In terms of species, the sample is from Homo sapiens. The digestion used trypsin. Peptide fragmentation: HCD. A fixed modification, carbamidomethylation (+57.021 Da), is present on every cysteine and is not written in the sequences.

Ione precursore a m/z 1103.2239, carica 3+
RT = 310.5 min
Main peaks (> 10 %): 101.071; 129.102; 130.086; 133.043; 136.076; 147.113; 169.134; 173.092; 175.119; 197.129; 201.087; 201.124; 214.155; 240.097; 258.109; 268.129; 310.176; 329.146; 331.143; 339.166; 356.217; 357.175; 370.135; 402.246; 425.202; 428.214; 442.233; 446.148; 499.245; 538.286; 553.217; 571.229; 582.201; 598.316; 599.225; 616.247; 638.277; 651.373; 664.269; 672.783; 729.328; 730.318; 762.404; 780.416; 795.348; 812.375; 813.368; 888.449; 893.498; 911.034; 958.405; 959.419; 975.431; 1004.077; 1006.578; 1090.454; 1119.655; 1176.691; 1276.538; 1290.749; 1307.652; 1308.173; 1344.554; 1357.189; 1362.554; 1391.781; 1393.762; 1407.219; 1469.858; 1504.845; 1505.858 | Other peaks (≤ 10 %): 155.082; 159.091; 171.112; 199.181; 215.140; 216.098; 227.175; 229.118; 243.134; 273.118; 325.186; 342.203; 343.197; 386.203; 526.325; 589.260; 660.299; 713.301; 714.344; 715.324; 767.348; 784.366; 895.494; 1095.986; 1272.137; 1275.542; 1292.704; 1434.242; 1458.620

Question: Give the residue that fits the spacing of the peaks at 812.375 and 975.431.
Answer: The peaks are 163.056 apart, matching tyrosine (Y) with residue mass 163.063.

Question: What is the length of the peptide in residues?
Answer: It has 30 residues.

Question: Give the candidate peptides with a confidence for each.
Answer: VACGNNPVYDNASIAEQITNGILLEILDYK
Confidence in the match: very high, 99%

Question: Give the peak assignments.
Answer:
mz,ion
147.113,y_1
310.176,y_2
425.202,y_3
538.286,y_4
651.373,y_5
780.416,y_6
893.498,y_7
1006.578,y_8
1119.655,y_9
1176.691,y_10
1290.749,y_11
1391.781,y_12
1504.845,y_13
171.112,b_2
331.143,b_3
616.247,b_6
713.301,b_7
812.375,b_8
975.431,b_9
1090.454,b_10
1275.542,b_12
1362.554,b_13
129.102,y_1-H2O
130.086,y_1-NH3
762.404,y_6-H2O
599.225,b_6-NH3
795.348,b_8-NH3
958.405,b_9-NH3
1344.554,b_13-H2O
1458.620,b_14-NH3
169.134,internal PV-CO
173.092,internal AE-CO
197.129,internal PV
199.181,internal IL-CO
201.087,internal AE
201.124,internal SI
215.140,internal IT
216.098,internal TN
227.175,internal IL
229.118,internal LD
240.097,internal EQ-H2O
243.134,internal LE
258.109,internal EQ
273.118,internal NAS
325.186,internal QIT-H2O
329.146,internal AEQ
342.203,internal ILD
343.197,internal QIT
356.217,internal LLE
386.203,internal NASI
446.148,internal CGNN
589.260,internal PVYDN
660.299,internal PVYDNA
101.071,imm. Q
133.043,imm. C(cam)
136.076,imm. Y
1505.858,y_13 M+1